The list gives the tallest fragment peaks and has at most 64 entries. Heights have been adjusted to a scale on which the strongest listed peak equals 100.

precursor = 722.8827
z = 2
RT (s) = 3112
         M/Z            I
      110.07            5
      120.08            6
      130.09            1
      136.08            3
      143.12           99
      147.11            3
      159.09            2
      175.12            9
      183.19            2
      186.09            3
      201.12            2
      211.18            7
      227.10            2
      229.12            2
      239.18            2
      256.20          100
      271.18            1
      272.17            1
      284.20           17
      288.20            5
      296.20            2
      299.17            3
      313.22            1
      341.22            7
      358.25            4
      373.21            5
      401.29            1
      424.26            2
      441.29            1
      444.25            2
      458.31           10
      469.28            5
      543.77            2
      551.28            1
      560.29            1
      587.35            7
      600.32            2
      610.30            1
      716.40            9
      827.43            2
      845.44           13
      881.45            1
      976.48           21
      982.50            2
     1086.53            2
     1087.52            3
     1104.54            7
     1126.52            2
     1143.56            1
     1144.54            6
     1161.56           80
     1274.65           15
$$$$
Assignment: (cam)-LLGQMEEEGILR
Chance of being right: 0.80
Measured neutral mass: 1443.751 Da
Peak assignments: {"143.12": "a1", "175.12": "y1", "186.09": "internal-GQ", "256.20": "a2", "271.18": "y2-NH3", "284.20": "b2", "288.20": "y2", "299.17": "internal-LGQ", "313.22": "a3", "341.22": "b3", "401.29": "y3", "441.29": "y4-NH3", "458.31": "y4", "469.28": "b4", "543.77": "y9-H2O++", "587.35": "y5", "600.32": "b5", "716.40": "y6", "827.43": "y7-H2O", "845.44": "y7", "976.48": "y8", "1086.53": "y9-H2O", "1087.52": "y9-NH3", "1104.54": "y9", "1143.56": "y10-H2O", "1144.54": "y10-NH3", "1161.56": "y10", "1274.65": "y11"}

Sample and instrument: Sample from Homo sapiens. The digest was prepared with trypsin. Instrument: Q Exactive; fragmentation: HCD.